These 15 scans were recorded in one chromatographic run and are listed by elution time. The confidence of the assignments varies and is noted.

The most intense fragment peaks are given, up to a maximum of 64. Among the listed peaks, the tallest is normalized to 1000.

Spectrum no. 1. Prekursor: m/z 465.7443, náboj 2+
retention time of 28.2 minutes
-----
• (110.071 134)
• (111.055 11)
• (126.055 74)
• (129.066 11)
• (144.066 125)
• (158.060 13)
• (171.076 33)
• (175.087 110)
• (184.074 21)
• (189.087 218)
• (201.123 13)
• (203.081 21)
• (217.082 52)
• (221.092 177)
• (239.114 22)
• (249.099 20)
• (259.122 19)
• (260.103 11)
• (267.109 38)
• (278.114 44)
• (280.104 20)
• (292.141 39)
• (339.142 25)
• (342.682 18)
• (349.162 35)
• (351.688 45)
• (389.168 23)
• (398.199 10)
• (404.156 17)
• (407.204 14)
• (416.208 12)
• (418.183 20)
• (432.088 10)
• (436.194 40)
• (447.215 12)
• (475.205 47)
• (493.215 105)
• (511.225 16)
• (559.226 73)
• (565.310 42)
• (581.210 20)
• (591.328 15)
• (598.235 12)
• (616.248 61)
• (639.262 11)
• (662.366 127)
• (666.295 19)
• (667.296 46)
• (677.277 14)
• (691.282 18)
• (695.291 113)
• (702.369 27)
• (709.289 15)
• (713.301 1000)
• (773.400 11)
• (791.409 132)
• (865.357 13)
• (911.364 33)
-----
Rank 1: VEHSGRVF
Confidence: 0.60
Fragment ions: 110.071 (immonium H), 201.123 (a2), 342.682 (y6-H2O^2), 351.688 (y6^2), 407.204 (y7-H2O^2), 416.208 (y7^2), 565.310 (y5), 702.369 (y6)

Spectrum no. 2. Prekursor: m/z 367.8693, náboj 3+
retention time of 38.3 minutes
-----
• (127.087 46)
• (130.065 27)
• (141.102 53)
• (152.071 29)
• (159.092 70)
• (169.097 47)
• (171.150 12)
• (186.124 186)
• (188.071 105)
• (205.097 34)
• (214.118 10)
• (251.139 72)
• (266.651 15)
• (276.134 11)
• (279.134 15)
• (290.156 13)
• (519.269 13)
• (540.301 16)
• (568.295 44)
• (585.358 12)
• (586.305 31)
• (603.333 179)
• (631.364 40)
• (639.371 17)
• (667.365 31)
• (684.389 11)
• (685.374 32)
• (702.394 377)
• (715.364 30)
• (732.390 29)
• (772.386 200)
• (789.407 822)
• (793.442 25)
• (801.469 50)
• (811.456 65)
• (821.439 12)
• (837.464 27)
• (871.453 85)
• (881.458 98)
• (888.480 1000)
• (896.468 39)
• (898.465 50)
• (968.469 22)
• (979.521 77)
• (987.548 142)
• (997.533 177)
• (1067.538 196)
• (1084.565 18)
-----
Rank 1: NVVGGRRSAW
Confidence: 0.99
Elemental formula: C47H76N18O13
From protein: 14-3-3 protein theta (YWHAQ, P27348)
Stretches of unproven order: G5-R6, R7-S8
Fragment ions: 159.092 (immonium W), 186.124 (a2), 205.097 (y1), 214.118 (b2), 276.134 (y2), 519.269 (y4), 715.364 (y6-NH3), 732.390 (y6), 772.386 (y7-NH3), 789.407 (y7), 871.453 (y8-NH3), 888.480 (y8), 987.548 (y9)

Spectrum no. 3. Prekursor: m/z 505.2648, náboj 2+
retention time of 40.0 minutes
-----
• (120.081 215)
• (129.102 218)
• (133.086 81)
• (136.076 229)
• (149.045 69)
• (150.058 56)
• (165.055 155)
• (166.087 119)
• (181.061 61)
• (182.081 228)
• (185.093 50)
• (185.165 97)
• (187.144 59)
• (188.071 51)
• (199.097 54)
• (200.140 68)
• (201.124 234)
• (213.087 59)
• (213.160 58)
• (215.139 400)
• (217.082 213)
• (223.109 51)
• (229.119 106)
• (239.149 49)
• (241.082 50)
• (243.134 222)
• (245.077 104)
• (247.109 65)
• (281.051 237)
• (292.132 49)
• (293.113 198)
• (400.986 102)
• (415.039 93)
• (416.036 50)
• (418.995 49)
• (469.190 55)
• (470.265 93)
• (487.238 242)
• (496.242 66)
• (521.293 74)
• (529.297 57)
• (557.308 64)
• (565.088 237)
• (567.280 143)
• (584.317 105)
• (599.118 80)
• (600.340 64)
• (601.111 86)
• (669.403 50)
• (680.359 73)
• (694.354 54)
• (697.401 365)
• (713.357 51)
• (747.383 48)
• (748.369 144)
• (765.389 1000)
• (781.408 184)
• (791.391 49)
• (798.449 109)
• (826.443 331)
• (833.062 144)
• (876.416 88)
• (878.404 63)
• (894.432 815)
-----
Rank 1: VETIAKDAY
Confidence: 0.90
Elemental formula: C45H72N10O16
From protein: DNA polymerase epsilon subunit 4 (POLE4, Q9NR33)
Stretches of unproven order: V1-E2, K6-A8
Fragment ions: 136.076 (immonium Y), 182.081 (y1), 201.124 (a2), 229.119 (b2), 496.242 (y4), 567.280 (y5), 680.359 (y6), 781.408 (y7)
Probably co-isolated: IEARVQEY [z=2] - 243.134 (b2), 694.354 (y5), 697.401 (b6), 765.389 (y6), 826.443 (b7), 894.432 (y7)

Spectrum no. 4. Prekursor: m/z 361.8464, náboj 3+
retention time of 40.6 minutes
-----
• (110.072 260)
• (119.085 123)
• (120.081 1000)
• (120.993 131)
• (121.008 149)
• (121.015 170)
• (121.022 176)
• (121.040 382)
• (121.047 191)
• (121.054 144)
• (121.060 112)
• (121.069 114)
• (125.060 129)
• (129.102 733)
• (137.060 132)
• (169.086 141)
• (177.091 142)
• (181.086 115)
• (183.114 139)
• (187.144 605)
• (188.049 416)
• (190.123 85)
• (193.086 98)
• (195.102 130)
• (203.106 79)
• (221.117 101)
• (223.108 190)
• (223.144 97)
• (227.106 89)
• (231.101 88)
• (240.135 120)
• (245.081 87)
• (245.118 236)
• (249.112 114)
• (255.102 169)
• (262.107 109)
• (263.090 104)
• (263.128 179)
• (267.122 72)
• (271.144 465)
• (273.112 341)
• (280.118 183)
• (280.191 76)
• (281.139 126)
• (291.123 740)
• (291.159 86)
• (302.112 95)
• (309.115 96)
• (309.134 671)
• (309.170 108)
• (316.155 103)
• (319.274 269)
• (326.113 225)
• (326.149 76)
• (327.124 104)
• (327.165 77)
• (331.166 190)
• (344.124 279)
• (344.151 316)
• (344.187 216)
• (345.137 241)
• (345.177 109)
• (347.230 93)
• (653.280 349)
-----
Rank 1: none found

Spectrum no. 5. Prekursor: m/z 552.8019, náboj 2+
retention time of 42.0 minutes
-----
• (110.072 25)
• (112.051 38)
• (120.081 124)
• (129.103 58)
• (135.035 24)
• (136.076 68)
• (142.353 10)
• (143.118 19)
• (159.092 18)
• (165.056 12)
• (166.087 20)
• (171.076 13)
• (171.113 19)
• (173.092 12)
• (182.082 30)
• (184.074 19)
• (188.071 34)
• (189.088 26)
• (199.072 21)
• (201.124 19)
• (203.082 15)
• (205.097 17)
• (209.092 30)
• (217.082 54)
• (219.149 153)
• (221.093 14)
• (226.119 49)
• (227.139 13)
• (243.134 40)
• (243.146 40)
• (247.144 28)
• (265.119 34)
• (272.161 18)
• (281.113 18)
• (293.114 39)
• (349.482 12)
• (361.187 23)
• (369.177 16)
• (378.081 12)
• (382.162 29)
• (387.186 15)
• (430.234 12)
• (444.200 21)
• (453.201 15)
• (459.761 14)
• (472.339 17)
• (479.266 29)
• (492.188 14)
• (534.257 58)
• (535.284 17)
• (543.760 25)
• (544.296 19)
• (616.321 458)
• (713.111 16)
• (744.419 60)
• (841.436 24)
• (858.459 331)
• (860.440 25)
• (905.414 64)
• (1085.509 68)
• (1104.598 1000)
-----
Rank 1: FVNKPTRGW
Confidence: 0.99
Elemental formula: C52H77N15O12
From protein: SHC-transforming protein 1 (SHC1, P29353)
Stretches of unproven order: P5-G8
Fragment ions: 120.081 (immonium F), 159.092 (immonium W), 205.097 (y1), 219.149 (a2), 247.144 (b2), 361.187 (b3), 479.266 (y8^2), 616.321 (y5), 744.419 (y6), 841.436 (y7-NH3), 858.459 (y7), 1104.598 (prec)

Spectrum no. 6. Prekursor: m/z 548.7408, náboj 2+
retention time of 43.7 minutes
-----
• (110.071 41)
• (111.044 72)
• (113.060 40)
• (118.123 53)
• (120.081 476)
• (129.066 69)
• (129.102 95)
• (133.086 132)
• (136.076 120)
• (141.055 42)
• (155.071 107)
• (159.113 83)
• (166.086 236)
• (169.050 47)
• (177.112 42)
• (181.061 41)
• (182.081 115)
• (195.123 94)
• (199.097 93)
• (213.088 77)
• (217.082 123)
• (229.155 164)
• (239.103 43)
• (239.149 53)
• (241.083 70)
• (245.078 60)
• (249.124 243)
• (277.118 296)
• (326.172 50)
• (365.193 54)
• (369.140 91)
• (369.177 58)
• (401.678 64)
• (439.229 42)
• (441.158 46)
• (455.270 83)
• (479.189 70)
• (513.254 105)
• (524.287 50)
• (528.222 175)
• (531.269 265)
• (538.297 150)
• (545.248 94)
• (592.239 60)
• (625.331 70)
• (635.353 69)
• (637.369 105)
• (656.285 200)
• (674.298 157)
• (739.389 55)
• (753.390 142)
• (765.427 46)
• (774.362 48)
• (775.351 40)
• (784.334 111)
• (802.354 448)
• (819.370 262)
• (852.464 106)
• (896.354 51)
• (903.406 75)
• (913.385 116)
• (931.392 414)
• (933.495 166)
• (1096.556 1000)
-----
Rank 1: EERMQQEF
Confidence: 0.60
Fragment ions: 120.081 (immonium F), 166.086 (y1), 241.083 (b2-H2O), 277.118 (y2-H2O), 401.678 (b6^2), 528.222 (b4-H2O), 545.248 (internal-ERMQ), 656.285 (b5-H2O), 674.298 (b5), 774.362 (a6), 784.334 (b6-H2O), 802.354 (b6), 903.406 (a7), 913.385 (b7-H2O), 931.392 (b7)

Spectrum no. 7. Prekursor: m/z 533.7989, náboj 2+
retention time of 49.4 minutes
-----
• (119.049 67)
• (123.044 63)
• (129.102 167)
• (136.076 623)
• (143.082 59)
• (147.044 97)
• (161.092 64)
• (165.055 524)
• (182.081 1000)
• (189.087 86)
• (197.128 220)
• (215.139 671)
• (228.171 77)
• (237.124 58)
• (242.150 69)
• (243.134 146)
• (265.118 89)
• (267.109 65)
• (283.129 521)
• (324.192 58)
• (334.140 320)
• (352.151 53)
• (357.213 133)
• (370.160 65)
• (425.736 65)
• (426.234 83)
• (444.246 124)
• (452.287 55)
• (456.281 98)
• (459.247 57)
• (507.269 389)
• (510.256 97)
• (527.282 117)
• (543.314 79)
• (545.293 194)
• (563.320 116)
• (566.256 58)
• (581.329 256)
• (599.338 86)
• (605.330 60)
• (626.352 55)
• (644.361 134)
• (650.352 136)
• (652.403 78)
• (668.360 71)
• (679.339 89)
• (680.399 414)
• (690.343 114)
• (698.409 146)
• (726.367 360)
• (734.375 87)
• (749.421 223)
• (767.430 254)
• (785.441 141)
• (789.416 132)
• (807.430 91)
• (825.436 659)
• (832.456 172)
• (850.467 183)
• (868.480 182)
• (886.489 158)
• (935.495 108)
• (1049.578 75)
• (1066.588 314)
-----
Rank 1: QIVTEHVQL
Confidence: 0.75
Fragment ions: 242.150 (b2), 243.134 (y2-NH3), 324.192 (b3-NH3), 459.247 (b8-H2O^2), 690.343 (b6-H2O), 726.367 (y6), 789.416 (b7-H2O), 807.430 (b7), 825.436 (y7), 935.495 (b8), 1066.588 (prec)

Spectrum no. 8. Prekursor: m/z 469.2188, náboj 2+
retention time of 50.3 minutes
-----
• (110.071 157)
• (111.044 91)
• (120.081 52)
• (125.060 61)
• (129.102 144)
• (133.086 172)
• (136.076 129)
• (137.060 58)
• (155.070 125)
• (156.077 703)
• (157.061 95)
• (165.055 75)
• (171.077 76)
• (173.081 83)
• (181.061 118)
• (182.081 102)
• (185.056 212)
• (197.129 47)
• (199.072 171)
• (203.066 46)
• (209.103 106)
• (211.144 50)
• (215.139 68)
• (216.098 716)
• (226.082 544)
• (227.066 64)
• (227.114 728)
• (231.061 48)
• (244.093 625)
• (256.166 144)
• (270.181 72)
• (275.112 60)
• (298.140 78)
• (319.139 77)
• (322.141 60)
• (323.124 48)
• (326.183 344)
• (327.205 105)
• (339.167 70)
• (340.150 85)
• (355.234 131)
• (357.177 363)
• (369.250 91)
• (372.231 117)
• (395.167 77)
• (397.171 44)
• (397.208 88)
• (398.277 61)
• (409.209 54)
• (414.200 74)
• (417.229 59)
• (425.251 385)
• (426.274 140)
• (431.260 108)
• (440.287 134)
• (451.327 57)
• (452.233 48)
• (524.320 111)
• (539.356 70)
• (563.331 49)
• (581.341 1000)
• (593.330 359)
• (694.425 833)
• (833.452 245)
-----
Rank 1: no confident match
Seems to contain ions of: NELGVVVAH [z=2] - 156.077 (y1), 227.114 (y2), 244.093 (b2), 326.183 (y3), 357.177 (b3), 414.200 (b4), 425.251 (y4), 524.320 (y5), 581.341 (y6), 694.425 (y7)

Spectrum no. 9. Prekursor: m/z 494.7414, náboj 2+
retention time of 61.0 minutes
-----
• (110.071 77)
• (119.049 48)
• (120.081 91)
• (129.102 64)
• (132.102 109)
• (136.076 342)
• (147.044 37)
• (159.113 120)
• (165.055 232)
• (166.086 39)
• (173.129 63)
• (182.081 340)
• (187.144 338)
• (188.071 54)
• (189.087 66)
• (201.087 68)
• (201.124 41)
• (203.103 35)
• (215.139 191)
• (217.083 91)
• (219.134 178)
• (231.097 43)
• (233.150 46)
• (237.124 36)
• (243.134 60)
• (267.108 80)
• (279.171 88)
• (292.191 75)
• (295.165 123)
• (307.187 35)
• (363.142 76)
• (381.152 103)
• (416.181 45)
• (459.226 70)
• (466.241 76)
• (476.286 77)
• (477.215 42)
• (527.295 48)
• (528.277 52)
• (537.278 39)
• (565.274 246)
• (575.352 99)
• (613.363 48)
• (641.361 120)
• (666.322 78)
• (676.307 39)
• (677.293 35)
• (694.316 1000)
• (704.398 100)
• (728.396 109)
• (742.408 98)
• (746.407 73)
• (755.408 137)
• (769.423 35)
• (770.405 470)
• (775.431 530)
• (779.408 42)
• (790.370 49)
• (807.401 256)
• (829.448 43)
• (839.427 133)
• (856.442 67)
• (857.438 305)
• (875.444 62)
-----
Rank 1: HENIAELY
Confidence: 0.90
Elemental formula: C44H65N11O15
From protein: Mitogen-activated protein kinase kinase kinase 8 (MAP3K8, P41279)
Stretches of unproven order: H1-E2, I4-A5
Fragment ions: 110.071 (immonium H), 136.076 (immonium Y), 182.081 (y1), 267.108 (b2), 295.165 (y2), 363.142 (b3-H2O), 381.152 (b3), 477.215 (b4-NH3), 537.278 (a5), 565.274 (b5), 666.322 (a6), 676.307 (b6-H2O), 677.293 (b6-NH3), 694.316 (b6), 779.408 (a7), 790.370 (b7-NH3), 807.401 (b7)
Probably co-isolated: TLAEVSTRL [z=2] - 132.102 (y1), 215.139 (b2), 476.286 (y4), 575.352 (y5), 704.398 (y6), 775.431 (y7)

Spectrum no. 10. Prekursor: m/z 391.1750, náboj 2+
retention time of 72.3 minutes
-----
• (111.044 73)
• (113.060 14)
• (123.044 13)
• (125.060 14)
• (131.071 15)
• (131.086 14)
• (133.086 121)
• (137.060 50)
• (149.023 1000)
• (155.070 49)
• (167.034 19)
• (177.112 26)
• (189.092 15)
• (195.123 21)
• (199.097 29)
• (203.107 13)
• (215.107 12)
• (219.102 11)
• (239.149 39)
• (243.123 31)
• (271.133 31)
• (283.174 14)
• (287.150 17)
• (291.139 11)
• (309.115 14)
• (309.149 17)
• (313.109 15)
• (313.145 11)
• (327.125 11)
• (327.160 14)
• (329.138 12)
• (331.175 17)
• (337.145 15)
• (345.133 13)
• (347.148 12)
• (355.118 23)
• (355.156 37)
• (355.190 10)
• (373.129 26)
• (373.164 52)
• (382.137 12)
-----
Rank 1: no confident match

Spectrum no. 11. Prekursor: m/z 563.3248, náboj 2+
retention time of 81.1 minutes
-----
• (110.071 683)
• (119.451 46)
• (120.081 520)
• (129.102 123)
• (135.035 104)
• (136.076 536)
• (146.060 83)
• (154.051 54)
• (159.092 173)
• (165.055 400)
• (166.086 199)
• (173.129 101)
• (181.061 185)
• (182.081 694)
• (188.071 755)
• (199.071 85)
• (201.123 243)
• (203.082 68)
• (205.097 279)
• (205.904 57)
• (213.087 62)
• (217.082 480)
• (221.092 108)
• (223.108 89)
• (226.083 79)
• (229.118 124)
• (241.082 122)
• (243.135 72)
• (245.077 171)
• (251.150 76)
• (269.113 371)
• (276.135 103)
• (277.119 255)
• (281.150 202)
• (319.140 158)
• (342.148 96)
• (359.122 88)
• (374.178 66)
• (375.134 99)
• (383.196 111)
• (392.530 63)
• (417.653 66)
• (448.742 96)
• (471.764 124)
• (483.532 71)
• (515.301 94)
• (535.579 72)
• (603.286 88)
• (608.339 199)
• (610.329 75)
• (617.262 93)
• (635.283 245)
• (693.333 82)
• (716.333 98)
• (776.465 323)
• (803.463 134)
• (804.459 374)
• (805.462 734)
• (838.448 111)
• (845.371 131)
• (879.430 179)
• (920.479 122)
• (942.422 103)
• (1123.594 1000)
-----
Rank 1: no peptide assigned

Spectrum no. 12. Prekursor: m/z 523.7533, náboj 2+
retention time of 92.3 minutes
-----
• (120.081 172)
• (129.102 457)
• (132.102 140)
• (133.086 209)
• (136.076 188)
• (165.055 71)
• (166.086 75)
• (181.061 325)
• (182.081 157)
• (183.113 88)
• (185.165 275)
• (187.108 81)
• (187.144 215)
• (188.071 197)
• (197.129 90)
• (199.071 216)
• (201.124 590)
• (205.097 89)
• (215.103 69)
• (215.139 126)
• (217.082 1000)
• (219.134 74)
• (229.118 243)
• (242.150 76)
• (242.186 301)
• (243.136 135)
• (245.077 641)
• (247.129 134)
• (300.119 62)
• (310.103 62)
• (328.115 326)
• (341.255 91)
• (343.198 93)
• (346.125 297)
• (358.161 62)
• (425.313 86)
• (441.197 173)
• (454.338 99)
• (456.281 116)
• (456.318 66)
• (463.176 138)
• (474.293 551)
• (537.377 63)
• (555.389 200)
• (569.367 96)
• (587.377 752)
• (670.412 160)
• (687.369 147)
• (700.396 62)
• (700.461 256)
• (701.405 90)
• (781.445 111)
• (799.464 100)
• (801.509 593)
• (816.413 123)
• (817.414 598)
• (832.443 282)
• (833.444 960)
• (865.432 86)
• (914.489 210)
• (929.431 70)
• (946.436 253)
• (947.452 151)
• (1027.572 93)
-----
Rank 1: not identified
Seems to contain ions of: DETLLKVDL [z=2] - 132.102 (y1), 245.077 (b2), 247.129 (y2), 346.125 (b3), 474.293 (y4), 587.377 (y5), 700.461 (y6), 801.509 (y7), 914.489 (b8)

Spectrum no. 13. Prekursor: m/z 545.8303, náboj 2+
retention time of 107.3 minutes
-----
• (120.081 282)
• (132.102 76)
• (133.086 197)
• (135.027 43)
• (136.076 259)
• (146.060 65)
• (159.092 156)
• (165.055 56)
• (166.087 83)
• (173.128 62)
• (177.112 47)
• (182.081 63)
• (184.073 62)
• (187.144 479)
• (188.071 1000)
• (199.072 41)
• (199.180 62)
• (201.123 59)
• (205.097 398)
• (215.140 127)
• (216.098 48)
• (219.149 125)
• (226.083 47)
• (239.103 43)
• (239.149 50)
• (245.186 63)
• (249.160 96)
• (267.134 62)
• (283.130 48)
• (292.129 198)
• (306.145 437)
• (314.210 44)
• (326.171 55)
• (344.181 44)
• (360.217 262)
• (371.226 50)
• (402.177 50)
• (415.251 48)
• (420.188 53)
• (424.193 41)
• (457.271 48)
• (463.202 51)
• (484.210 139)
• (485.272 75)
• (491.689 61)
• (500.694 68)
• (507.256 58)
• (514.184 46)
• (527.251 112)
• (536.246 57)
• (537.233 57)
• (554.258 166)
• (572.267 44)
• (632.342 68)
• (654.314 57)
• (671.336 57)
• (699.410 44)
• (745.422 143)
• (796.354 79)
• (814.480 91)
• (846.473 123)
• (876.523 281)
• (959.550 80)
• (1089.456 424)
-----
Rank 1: TLVGNFTIII
Confidence: 0.95
Elemental formula: C52H87N11O14
From protein: Olfactory receptor 2G3 (OR2G3, Q8NGZ4)
Stretches of unproven order: T1-L2, T7-I8
Fragment ions: 120.081 (immonium F), 132.102 (y1), 187.144 (a2), 215.140 (b2), 245.186 (y2), 314.210 (b3), 371.226 (b4), 420.188 (internal-GNFT), 485.272 (b5), 632.342 (b6), 846.473 (b8), 876.523 (y8), 959.550 (b9)

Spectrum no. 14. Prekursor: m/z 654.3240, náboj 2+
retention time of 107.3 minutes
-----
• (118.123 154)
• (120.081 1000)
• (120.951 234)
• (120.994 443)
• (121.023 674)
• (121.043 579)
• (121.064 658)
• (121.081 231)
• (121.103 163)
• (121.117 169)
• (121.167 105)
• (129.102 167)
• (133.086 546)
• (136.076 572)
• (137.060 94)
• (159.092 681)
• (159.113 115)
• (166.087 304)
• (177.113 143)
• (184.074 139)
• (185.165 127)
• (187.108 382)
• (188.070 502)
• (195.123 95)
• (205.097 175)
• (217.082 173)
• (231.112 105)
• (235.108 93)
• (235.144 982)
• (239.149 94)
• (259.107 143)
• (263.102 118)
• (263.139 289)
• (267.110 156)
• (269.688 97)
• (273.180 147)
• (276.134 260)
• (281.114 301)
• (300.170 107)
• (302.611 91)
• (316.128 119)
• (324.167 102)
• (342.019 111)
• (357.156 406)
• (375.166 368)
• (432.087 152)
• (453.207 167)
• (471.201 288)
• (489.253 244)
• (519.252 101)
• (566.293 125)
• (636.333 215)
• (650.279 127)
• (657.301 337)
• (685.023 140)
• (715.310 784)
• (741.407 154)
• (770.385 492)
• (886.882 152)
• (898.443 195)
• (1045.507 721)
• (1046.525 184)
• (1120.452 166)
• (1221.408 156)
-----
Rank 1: YVFQISVHEW
Confidence: 0.98
Elemental formula: C64H86N14O16
From protein: Probable E3 ubiquitin-protein ligase HERC3 (HERC3, Q15034)
Stretches of unproven order: Y1-V2, S6-V7, H8-E9
Fragment ions: 120.081 (immonium F), 136.076 (immonium Y), 159.092 (immonium W), 205.097 (y1), 235.144 (a2), 263.139 (b2), 316.128 (y2-H2O), 324.167 (internal-SVH), 453.207 (internal-SVHE), 471.201 (y3), 657.301 (y5), 770.385 (y6), 898.443 (y7), 1045.507 (y8)

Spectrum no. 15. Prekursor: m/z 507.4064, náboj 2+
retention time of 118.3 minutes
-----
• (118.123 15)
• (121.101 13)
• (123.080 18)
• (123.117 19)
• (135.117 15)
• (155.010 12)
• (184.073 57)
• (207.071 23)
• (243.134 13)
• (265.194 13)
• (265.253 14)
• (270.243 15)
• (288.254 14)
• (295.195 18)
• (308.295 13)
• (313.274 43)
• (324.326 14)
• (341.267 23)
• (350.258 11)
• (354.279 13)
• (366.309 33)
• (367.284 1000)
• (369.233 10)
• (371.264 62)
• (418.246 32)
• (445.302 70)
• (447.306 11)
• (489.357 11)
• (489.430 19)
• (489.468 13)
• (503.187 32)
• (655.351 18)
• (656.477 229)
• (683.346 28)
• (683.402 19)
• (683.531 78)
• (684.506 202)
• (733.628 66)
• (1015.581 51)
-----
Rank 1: not identified

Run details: The sample originates from Homo sapiens. Experimental condition: material: primary tumor tissue (large intestine); clinical group: colorectal adenocarcinoma; extract: HLA class I peptides (W6/32 immunoprecipitation). Protease digestion: not performed. Measured on Orbitrap Ascend.